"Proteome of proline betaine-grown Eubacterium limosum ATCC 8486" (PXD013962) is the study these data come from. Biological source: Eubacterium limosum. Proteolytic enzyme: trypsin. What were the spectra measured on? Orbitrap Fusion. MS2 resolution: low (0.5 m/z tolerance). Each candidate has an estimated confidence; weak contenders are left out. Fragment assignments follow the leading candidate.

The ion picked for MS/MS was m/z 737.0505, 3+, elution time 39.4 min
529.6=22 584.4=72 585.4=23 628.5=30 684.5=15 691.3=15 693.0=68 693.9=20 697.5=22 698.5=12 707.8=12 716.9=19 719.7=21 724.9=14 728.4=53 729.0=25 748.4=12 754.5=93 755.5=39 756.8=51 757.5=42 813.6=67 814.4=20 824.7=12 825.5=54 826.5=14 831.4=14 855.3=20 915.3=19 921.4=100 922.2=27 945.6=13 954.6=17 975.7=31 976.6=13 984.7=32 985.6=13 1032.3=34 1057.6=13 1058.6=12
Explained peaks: 584.4 (y5+), 697.5 (y6+ +L), 754.5 (y7+ +G), 825.5 (y8+ +A), 954.6 (y9+ +E), 691.3 (y13++), 628.5 (b11++), 693.0 (b12++ +E), 728.4 (b13++ +A), 756.8 (b14++ +G), 813.6 (b15++ +L), 975.7 (b18++ +PNL), 1032.3 (b19++ +L), 585.4 (y5+ iso1), 698.5 (y6+ iso1), 755.5 (y7+ iso1), 826.5 (y8+ iso1)
Top hit: DELNNENLEALEAGLPNLLK
Conf.: highly likely, 90%
Mods: none | Elemental formula: C95H157N25O35 | Calculated monoisotopic mass: 2208.1274 Da | Precursor mass error: +1.0 ppm | Share of listed intensity explained: 58% | Neutral mass: 2208.130 Da | Order taken from the database: D1-N7, L8-L11, P16-L18